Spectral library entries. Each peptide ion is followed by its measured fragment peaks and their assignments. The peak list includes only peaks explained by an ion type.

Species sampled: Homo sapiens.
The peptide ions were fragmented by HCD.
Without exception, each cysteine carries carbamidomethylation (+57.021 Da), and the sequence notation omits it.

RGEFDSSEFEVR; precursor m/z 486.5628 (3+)
120.082 = 48 "immonium F"
158.093 = 2 "y1-NH3"
175.120 = 24 "y1"
189.088 = 6 "internal SE-CO"
199.073 = 9 "internal SE-H2O"
217.083 = 7 "internal SE"
249.124 = 7 "internal EF-CO"
257.162 = 6 "y2-NH3"
259.109 = 3 "internal EF-H2O"
274.188 = 57 "y2"
275.654 = 8 "y4^2"
277.119 = 9 "internal EF"
303.139 = 3 "b5^2"
315.179 = 2 "a3"
337.650 = 4 "b6-H2O^2"
343.174 = 36 "b3"
385.221 = 3 "y3-H2O"
403.232 = 38 "y3"
418.201 = 2 "y7-H2O^2"
462.249 = 8 "a4"
472.233 = 7 "b4-H2O"
490.243 = 36 "b4"
550.301 = 100 "y4"
588.243 = 6 "b5-NH3"
605.270 = 73 "b5"
661.333 = 14 "y5-H2O"
664.311 = 7 "a6"
674.292 = 28 "b6-H2O"
679.343 = 41 "y5"
692.300 = 24 "b6"
748.368 = 2 "y6-H2O"
751.340 = 7 "a7"
761.325 = 29 "b7-H2O"
766.375 = 18 "y6"
779.332 = 15 "b7"
853.412 = 6 "y7"
880.385 = 6 "a8"
890.365 = 2 "b8-H2O"
908.381 = 16 "b8"
Confidence in the match: 0.99

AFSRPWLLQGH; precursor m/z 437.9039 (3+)
110.072 = 32 "immonium H"
120.081 = 100 "immonium F"
156.077 = 59 "y1"
159.092 = 3 "immonium W"
191.118 = 76 "a2"
195.087 = 8 "y2-H2O"
213.098 = 52 "y2"
219.113 = 12 "b2"
244.140 = 10 "internal SR"
284.139 = 5 "internal PW"
323.146 = 8 "y3-H2O"
324.129 = 17 "y3-NH3"
341.157 = 16 "y3"
391.209 = 5 "internal FSR"
397.221 = 4 "internal PWL"
425.732 = 4 "y7^2"
454.241 = 26 "y4"
462.251 = 5 "b4"
503.781 = 4 "y8^2"
527.273 = 6 "internal SRPW"
538.289 = 4 "y9-H2O^2"
538.788 = 11 "y9-NH3^2"
547.299 = 75 "y9^2"
567.324 = 8 "y5"
611.825 = 4 "y10-H2O^2"
620.833 = 20 "y10^2"
621.335 = 23 "y10^2 iso1"
717.382 = 8 "a6"
745.378 = 13 "b6"
830.463 = 4 "a7"
850.455 = 9 "y7"
858.462 = 6 "b7"
Confidence in the match: 0.99

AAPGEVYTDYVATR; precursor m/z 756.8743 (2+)
115.087 = 3 "a2"
127.087 = 3 "internal PG-CO"
136.076 = 15 "immonium Y"
143.082 = 3 "b2"
155.082 = 26 "internal PG"
175.120 = 11 "y1"
201.124 = 3 "internal EV-CO"
229.119 = 5 "internal EV"
276.167 = 3 "y2"
284.124 = 83 "internal PGE"
286.139 = 6 "internal GEV"
347.205 = 16 "y3"
355.159 = 3 "internal APGE"
383.194 = 46 "internal PGEV"
446.274 = 7 "y4"
525.267 = 3 "b6"
546.259 = 10 "internal PGEVY"
609.337 = 36 "y5"
676.830 = 13 "y12-H2O^2"
677.327 = 14 "y12-NH3^2"
685.834 = 92 "y12^2"
686.335 = 100 "y12^2 iso1"
724.364 = 25 "y6"
825.411 = 55 "y7"
970.474 = 3 "y8-H2O"
988.475 = 99 "y8"
1087.542 = 42 "y9"
1216.597 = 12 "y10"
1273.613 = 25 "y11"
1370.668 = 7 "y12"
Confidence in the match: 0.99

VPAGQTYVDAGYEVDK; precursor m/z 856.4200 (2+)
129.103 = 8 "y1-H2O"
130.087 = 6 "y1-NH3"
136.076 = 21 "immonium Y"
141.103 = 7 "internal PA-CO"
147.113 = 20 "y1"
169.097 = 18 "internal PA"
169.134 = 25 "a2"
197.129 = 27 "b2"
226.120 = 17 "internal PAG"
262.140 = 44 "y2"
268.167 = 8 "b3"
293.114 = 6 "internal YE"
325.188 = 6 "b4"
354.179 = 40 "internal PAGQ"
361.209 = 25 "y3"
453.246 = 11 "b5"
490.253 = 18 "y4"
554.292 = 6 "b6"
710.335 = 24 "y6"
717.359 = 21 "b7"
781.372 = 42 "y7"
797.878 = 11 "y15-H2O^2"
806.885 = 100 "y15^2"
847.407 = 10 "precursor-H2O^2"
896.408 = 48 "y8"
931.454 = 11 "b9"
995.475 = 43 "y9"
1059.503 = 7 "b11"
1158.530 = 47 "y10"
1259.589 = 56 "y11"
1444.664 = 23 "y13"
1515.708 = 27 "y14"
Confidence in the match: 0.99

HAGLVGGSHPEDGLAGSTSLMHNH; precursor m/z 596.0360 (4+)
110.072 = 79 "immonium H"
156.078 = 17 "y1"
181.109 = 19 "a2"
209.105 = 61 "b2"
242.151 = 7 "internal AGL"
252.110 = 19 "y2-H2O"
270.122 = 32 "y2"
326.159 = 6 "y5^2"
342.129 = 7 "internal PED"
369.673 = 13 "y6^2"
379.210 = 17 "b4"
407.179 = 34 "y3"
408.711 = 15 "b9^2"
420.197 = 18 "y7^2"
463.713 = 6 "y8^2"
478.279 = 20 "b5"
492.225 = 14 "y9^2"
538.222 = 58 "y4"
591.527 = 6 "precursor-H2O^4"
591.781 = 24 "precursor-NH3^4"
592.030 = 20 "precursor-NH3^4 iso1"
607.785 = 91 "b13^2"
651.310 = 38 "y5"
655.321 = 7 "b14-H2O^2"
661.347 = 7 "b8-H2O"
664.328 = 100 "b14^2"
679.353 = 20 "b8"
699.848 = 53 "b15^2"
719.354 = 13 "b16-H2O^2"
728.356 = 58 "b16^2"
738.338 = 51 "y6"
762.867 = 22 "b17-H2O^2"
771.871 = 18 "b17^2"
783.360 = 16 "y15^2"
798.399 = 7 "b9-H2O"
813.401 = 11 "b18-H2O^2"
816.419 = 22 "b9"
839.395 = 27 "y7"
856.911 = 15 "b19-H2O^2"
857.409 = 19 "b19-H2O^2 iso1"
983.435 = 22 "y9"
Confidence in the match: 0.99